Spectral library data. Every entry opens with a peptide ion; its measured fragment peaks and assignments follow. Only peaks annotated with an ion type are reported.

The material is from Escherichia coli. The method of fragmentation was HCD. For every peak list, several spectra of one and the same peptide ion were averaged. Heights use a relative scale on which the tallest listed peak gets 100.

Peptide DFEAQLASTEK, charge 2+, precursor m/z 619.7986
  86.097 65 imm. L/I
  101.072 9 imm. Q
  102.056 10 imm. E
  120.081 21 imm. F
  129.103 20 y1-H2O
  130.087 5 y1-NH3
  147.113 11 y1
  235.108 100 a2
  263.103 34 b2
  276.156 5 y2
  377.203 8 y3
  392.146 14 b3
  463.184 4 b4
  464.237 17 y4
  535.273 19 y5
  648.359 17 y6
  759.391 9 y7-NH3
  776.417 10 y7
  847.454 23 y8
  976.497 16 y9
Chance of being right: 0.99

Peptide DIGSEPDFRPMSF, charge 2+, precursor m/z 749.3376
  120.081 39 imm. F
  127.050 8 int(GS-H2O)
  145.061 6 int(GS)
  166.086 8 y1
  171.113 6 int(IG)
  199.071 10 int(SE-H2O)
  201.124 100 a2
  213.087 7 int(PD)
  217.080 5 int(SE)
  229.119 38 b2
  235.108 5 y2-H2O
  253.119 6 y2
  256.093 14 int(GSE-H2O)
  274.105 5 int(GSE)
  286.140 18 b3
  355.161 11 b4-H2O
  373.174 6 b4
  481.213 8 y4
  484.202 7 b5-H2O
  498.734 14 y8++
  637.315 9 y5
  784.382 81 y6
  899.409 9 y7
  996.462 78 y8
  1107.500 5 y9-H2O
  1125.503 8 y9
  1212.536 5 y10
  1269.553 25 y11
Chance of being right: 0.99